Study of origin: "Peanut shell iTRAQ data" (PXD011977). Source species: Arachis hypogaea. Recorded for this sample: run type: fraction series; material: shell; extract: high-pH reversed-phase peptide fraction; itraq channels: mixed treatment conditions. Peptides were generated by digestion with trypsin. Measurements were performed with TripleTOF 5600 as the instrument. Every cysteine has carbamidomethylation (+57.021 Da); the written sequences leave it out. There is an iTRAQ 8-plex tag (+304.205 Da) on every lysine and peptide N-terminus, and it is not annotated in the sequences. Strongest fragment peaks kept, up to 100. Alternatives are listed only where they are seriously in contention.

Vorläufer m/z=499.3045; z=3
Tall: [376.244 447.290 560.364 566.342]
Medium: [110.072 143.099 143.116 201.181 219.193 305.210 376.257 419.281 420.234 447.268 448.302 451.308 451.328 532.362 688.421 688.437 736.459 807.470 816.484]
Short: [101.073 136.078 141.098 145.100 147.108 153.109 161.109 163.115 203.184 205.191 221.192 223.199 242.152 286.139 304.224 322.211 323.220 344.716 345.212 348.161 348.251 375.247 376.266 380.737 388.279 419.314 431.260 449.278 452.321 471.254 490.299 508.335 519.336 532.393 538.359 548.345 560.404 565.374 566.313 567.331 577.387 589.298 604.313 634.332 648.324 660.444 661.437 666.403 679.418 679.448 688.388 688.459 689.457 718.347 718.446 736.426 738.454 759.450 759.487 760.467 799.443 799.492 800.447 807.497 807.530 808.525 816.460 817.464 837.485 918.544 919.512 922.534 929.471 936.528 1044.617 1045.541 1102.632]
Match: AALEAERK (95%)
Chemical formula: C51[13C]14H114N18[15N]2O19
Matched intensity: 36%
Precursor neutral mass: 1494.892 Da
Order not shown by the fragments: none
Labelled peaks: 451.328 y1+, 304.224 y2++, 736.459 y3+, 807.497 y4+, 936.528 y5+, 376.244 b1+, 447.290 b2+, 560.364 b3+, 760.467 b5+, 718.446 y3-H2O+, 918.544 y5-H2O+, 919.512 y5-NH3+, 1102.632 y7-H2O+, 348.251 a1+, 419.281 a2+, 532.362 a3+, 305.210 cleaved tag, 448.302 b2+ iso1